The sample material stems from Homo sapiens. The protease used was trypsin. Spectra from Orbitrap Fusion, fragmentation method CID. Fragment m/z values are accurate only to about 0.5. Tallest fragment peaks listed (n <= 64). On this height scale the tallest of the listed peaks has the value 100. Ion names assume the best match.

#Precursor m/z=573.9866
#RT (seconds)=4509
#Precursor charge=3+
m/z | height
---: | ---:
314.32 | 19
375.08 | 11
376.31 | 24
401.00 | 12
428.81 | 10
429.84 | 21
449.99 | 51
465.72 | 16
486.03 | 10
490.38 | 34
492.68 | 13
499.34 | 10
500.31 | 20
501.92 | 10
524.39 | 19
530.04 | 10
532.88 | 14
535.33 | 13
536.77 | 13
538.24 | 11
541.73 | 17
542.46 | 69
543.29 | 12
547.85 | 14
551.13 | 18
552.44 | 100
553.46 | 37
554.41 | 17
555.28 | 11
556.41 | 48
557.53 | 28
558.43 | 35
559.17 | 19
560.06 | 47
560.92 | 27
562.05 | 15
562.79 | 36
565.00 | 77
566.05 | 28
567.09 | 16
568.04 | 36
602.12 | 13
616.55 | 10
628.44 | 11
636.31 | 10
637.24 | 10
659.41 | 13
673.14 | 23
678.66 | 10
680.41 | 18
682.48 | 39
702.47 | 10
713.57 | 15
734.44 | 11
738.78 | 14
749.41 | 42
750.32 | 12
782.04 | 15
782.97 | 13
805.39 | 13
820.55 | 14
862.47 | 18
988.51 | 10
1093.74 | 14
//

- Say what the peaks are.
  376.31 (y1) | 490.38 (y2) | 314.32 (y3^2) | 429.84 (y6^2) | 702.47 (y11^2) | 636.31 (b4) | 749.41 (b5) | 862.47 (b6) | 1093.74 (b9) | 673.14 (b11^2) | 568.04 (p-H2O^3) | 750.32 (b5+i)

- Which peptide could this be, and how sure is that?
  1. [TMT6plex]-STSMLISSGHNK[TMT6plex], probability 99%

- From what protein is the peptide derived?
  DmX-like protein 1 (DMXL1, Q9Y485), residues 572 to 583.

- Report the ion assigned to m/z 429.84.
  That peak, m/z 429.84, is y6^2: the last 6 residues (SSGHNK), charge 2+.

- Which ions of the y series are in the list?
  y1, y2, y3, y6 and y11.